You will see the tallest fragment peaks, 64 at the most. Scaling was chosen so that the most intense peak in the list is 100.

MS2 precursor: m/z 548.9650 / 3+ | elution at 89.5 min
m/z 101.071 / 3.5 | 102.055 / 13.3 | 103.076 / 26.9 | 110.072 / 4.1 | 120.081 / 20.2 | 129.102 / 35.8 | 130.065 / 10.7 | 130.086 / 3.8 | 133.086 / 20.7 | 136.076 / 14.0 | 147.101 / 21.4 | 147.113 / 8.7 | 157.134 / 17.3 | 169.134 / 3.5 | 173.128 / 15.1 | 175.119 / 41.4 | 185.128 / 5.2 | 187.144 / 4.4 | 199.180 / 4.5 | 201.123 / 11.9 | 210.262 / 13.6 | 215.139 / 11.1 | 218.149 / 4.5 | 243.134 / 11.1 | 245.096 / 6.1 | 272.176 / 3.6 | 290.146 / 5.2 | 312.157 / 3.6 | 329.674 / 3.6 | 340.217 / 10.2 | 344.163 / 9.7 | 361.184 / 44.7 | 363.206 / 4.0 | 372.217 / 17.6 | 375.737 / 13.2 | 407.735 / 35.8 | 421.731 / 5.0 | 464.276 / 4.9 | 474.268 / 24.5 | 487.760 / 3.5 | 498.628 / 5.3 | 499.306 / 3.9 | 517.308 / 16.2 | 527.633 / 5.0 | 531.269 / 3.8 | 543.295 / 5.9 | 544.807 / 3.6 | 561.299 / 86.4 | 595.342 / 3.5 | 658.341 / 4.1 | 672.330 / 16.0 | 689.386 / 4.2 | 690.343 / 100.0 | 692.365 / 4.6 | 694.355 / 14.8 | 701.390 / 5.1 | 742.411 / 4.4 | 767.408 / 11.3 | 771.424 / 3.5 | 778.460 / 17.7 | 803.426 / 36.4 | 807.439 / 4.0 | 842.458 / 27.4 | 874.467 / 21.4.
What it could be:
#1 M[Oxidation]PVKWIAIESLADR (0.99)
Modifications: oxidation on M1; Calculated mass: 1643.8705 Da; Mass error: +1.6 ppm; Explained intensity: 59%; Bond coverage: 11 of 13; Precursor neutral mass: 1643.873 Da; Order taken from the database: M1-P2, K4-W5
Fragment matches: 690.343 -> y6; 561.299 -> y5; 361.184 -> y3; 175.119 -> y1; 803.426 -> y7; 842.458 -> b7; 474.268 -> y4; 874.467 -> y8; 778.460 -> b7-CH4SO; 157.134 -> internal IA-CO; 672.330 -> y6-H2O; 173.128 -> internal SL-CO; 102.055 -> immonium E; 201.123 -> internal SL; 215.139 -> internal IE-CO; 243.134 -> internal IE; 344.163 -> b3; 245.096 -> b2; 543.295 -> precursor-NH3+++; 290.146 -> y2; 185.128 -> internal IA; 421.731 -> b7++; 527.633 -> precursor-CH4SO+++; 658.341 -> b5; 499.306 -> internal KWIA; 329.674 -> b5++; 771.424 -> b6

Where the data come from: Species sampled: Homo sapiens. Conditions of this sample: material: cultured breast cancer cells. Digest: trypsin. Fragmentation = HCD.